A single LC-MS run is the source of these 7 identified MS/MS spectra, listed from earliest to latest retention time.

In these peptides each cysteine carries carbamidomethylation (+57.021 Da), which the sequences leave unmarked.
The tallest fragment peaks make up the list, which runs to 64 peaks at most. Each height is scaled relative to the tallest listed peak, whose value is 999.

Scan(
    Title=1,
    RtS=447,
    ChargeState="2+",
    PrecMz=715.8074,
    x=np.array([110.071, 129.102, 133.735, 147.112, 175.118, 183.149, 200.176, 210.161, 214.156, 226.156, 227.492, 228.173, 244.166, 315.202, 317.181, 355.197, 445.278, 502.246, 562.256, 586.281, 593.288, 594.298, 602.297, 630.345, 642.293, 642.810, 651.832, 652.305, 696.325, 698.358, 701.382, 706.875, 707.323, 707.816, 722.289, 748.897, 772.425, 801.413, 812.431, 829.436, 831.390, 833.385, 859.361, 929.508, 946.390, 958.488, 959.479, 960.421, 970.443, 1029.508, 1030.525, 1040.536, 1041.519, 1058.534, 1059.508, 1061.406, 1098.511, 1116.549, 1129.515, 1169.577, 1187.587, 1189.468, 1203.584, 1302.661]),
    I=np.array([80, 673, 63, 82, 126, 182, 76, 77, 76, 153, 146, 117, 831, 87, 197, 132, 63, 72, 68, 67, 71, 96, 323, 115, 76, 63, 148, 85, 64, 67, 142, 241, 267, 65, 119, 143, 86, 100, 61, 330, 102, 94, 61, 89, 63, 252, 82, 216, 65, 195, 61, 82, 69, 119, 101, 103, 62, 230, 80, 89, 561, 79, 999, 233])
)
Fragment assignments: H immonium 110.071, y1 175.118, a2 214.156, y5 562.256, y6 722.289, y7 859.361, y8 946.390, y9 1061.406, y10 1189.468
Candidates, best first:
#1 QLQDSHCGQSDR (fairly high)
Cleavages seen: 7 of 11 | From protein: Repetin (RPTN, A0A3Q1M4I0) | Species: Bos taurus | Observed mass: 1429.600 Da | Order not fixed by the main ion series: Q1-L2, G8-D11

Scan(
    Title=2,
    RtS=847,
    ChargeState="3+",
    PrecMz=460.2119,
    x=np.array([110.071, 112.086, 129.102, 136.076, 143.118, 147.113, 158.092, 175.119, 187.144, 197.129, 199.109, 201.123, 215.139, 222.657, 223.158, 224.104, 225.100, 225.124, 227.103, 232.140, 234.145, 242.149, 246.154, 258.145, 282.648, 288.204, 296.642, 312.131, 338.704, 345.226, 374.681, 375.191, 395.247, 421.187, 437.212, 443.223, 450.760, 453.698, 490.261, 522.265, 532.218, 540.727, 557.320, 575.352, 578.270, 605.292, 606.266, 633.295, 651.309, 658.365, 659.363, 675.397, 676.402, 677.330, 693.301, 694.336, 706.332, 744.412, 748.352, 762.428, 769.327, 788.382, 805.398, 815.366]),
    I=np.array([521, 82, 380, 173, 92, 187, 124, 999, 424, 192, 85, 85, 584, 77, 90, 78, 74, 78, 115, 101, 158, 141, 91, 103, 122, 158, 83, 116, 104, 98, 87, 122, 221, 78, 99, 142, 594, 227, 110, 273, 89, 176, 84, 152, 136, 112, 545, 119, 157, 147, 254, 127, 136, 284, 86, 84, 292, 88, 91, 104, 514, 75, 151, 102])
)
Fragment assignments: H immonium 110.071, R-17 immonium 112.086, Y immonium 136.076, a2 158.092, y1 175.119, int GLS 258.145, b6-18(2+) 296.642, int SSH 312.131, y3 421.187, y7(2+) 453.698, y4-17 532.218, y9(2+) 540.727, y5 606.266, y6 769.327
Candidates, best first:
#1 QGLSSHYGQMDR (high)
Cleavages seen: 6 of 11 | From protein: Repetin (RPTN, A0A3Q1M4I0) | Species: Bos taurus | Observed mass: 1377.614 Da | Order not fixed by the main ion series: Q1-L3, G8-Q9, M10-D11

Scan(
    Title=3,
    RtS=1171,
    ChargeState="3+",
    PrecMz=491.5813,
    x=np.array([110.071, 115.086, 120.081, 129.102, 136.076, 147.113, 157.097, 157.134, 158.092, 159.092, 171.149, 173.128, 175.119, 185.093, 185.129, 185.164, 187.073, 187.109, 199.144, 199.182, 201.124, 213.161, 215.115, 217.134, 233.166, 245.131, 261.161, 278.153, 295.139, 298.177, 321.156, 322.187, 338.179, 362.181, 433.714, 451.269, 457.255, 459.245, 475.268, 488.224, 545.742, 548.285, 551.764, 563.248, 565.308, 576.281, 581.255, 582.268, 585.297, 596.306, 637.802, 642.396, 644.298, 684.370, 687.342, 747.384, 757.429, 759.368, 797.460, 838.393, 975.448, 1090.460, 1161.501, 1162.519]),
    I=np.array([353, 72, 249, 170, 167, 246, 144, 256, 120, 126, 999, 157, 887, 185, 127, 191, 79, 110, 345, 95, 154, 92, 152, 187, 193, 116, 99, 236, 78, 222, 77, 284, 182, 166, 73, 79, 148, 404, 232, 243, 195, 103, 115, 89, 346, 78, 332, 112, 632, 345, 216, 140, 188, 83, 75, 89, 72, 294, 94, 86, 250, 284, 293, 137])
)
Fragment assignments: H immonium 110.071, F immonium 120.081, Y immonium 136.076, int IA-28 157.134, y1-17 158.092, a2 171.149, y1 175.119, int IA 185.129, int VI-28 185.164, int AD 187.073, b2 199.144, int VI 213.161, y2 322.187, y3 459.245, y7(2+) 488.224, y8(2+) 545.742, b10(2+) 576.281, y9(2+) 581.255, y4 596.306, y10(2+) 637.802, y11(2+) 687.342, y5 759.368, y7 975.448, y8 1090.460, y9 1161.501
Candidates, best first:
#1 VVIADSEYHHFR (high)
Cleavages seen: 10 of 11 | From protein: Galectin (LGALS7B, A0AAA9SYC9) | Species: Bos taurus | Observed mass: 1471.722 Da | Order not fixed by the main ion series: S6-E7

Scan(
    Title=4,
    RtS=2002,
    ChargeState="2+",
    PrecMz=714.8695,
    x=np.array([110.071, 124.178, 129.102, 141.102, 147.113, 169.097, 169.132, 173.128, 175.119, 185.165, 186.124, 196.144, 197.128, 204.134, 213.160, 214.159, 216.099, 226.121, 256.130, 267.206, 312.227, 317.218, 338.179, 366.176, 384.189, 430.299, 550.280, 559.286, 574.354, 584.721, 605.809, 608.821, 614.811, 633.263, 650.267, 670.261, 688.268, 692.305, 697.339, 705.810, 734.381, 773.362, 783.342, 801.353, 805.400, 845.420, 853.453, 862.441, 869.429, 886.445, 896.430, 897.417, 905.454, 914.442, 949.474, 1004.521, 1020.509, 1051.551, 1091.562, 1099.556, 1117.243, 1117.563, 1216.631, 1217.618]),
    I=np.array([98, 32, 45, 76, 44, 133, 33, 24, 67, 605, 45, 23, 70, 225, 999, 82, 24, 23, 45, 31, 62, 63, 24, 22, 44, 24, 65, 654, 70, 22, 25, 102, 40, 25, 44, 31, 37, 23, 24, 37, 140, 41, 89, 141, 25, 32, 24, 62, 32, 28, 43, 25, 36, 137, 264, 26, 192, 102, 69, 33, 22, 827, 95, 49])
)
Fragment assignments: H immonium 110.071, y1-18 129.102, y1 147.113, a2 173.128, b3 338.179, y11-18(2+) 605.809, y11(2+) 614.811, b7-17 734.381, y8 905.454, y9 1004.521, y10 1091.562
Candidates, best first:
#1 SLHSVVQSLESDK (fairly high)
Cleavages seen: 5 of 12 | From protein: CAP-Gly domain containing linker protein 1 (CLIP1, A0A3Q1MMB2) | Species: Bos taurus | Observed mass: 1427.724 Da | Order not fixed by the main ion series: S1-L2, V6-D12
Probable second peptide in the scan: LVVPASQCGSLIGK (2+, m/z 714.90): y2 204.134, b2 213.160, b3 312.227, y3 317.218, y4 430.299, y6 574.354, y8 862.441, y9 949.474, y10 1020.509, y11 1117.563, y12 1216.631

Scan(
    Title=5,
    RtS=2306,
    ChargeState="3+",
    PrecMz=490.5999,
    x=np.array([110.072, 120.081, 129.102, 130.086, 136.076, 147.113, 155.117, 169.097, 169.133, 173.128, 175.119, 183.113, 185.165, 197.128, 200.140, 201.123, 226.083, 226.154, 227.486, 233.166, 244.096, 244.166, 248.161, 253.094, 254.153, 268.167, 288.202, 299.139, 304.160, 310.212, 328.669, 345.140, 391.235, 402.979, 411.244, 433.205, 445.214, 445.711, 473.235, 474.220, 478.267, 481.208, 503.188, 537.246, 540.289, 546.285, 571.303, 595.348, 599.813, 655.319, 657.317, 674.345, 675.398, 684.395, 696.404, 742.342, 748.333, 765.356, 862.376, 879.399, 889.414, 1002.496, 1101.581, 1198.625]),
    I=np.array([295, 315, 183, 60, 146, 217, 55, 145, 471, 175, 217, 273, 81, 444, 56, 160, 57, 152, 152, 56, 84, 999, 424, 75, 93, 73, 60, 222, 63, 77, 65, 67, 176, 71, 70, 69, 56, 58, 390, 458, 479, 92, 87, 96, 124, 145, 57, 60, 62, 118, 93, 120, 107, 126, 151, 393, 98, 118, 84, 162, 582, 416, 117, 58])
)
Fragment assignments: H immonium 110.072, F immonium 120.081, int AP 169.097, int PV-28 169.133, a2 173.128, y1 175.119, b2-18 183.113, int PV 197.128, b2 201.123, a3 244.166, b3-18 254.153, int APV 268.167, int PVI 310.212, y3 411.244, y7(2+) 445.214, y7(2+) 13C 445.711, y4 540.289, y10(2+) 599.813, y5 655.319, y6 742.342, y7 889.414, y8 1002.496, y9 1101.581, y10 1198.625
Candidates, best first:
#1 LSAPVIFSDEVHR (fairly high)
Cleavages seen: 10 of 12 | From protein: Transmembrane protease serine (LOC518437, E1BJM8) | Species: Bos taurus | Observed mass: 1468.778 Da | Order not fixed by the main ion series: L1-S2, V11-H12

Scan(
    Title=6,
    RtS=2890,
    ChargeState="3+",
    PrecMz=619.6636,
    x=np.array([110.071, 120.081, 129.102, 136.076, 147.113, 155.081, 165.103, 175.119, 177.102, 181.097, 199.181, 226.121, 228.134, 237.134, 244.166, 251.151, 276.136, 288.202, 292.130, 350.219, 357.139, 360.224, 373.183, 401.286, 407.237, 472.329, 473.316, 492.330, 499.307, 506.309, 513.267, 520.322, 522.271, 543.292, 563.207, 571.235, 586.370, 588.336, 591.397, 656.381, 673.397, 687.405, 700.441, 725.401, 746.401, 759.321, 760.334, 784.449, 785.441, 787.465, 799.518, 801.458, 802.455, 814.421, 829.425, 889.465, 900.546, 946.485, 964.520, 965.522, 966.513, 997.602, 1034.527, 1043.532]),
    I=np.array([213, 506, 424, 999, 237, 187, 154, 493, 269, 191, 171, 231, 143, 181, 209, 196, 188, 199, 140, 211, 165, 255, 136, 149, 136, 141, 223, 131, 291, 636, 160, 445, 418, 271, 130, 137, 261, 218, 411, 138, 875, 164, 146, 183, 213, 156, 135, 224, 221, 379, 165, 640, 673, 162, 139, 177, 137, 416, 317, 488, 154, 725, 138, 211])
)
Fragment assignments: F immonium 120.081, y1-18 129.102, y1 147.113, int APG 226.121, int PGSD 357.139, y3 360.224, y4 473.316, y10-18(2+) 513.267, y10(2+) 522.271, b5 543.292, int PGSDVD 571.235, y5 588.336, b6 656.381, y6 687.405, b7-18 725.401, y8 889.465, y9 946.485, y10 1043.532
Candidates, best first:
#1 LPQFGISAPGSDVDINVK (high)
Cleavages seen: 10 of 17 | From protein: AHNAK nucleoprotein (AHNAK, A0A3Q1NE82) | Species: Bos taurus | Observed mass: 1855.969 Da | Order not fixed by the main ion series: L1-G5, S7-A8, S11-D12, N16-V17

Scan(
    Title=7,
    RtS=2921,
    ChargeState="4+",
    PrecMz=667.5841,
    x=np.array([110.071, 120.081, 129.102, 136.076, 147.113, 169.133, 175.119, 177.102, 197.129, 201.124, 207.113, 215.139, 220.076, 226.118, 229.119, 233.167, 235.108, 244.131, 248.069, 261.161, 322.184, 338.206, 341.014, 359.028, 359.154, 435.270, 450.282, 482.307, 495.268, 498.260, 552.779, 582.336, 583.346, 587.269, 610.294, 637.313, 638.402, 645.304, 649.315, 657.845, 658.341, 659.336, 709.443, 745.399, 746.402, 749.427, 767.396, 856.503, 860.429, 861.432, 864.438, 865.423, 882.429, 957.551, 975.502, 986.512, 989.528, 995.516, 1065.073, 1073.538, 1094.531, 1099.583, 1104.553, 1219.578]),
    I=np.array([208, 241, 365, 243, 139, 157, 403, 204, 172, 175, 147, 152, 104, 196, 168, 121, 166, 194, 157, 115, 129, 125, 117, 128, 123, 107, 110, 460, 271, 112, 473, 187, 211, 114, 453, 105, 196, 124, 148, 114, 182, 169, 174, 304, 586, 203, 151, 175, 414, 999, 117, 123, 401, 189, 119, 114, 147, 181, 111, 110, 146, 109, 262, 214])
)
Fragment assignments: H immonium 110.071, F immonium 120.081, Y immonium 136.076, y1 175.119, a2 220.076, b2 248.069, y4 482.307, y6 638.402, y7 709.443, y8 856.503, y9 957.551, y20(2+) 1065.073
Candidates, best first:
#1 CSYQPSVEGVHMVHVTFAGVPIPR (fairly high)
Cleavages seen: 8 of 23 | Observed mass: 2666.307 Da | Order not fixed by the main ion series: C1-S2, Y3-Q4, P5-V15, G19-V20, P21-P23

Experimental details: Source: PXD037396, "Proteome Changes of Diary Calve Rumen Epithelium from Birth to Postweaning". The sample material stems from Bos taurus. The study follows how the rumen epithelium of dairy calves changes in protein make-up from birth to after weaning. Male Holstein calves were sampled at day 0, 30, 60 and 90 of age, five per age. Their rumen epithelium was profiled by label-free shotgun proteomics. Sample details: strain: Holstein; material: rumen epithelium. Peptides were generated by digestion with trypsin. Tandem mass spectra were obtained on Q Exactive HF by means of HCD fragmentation.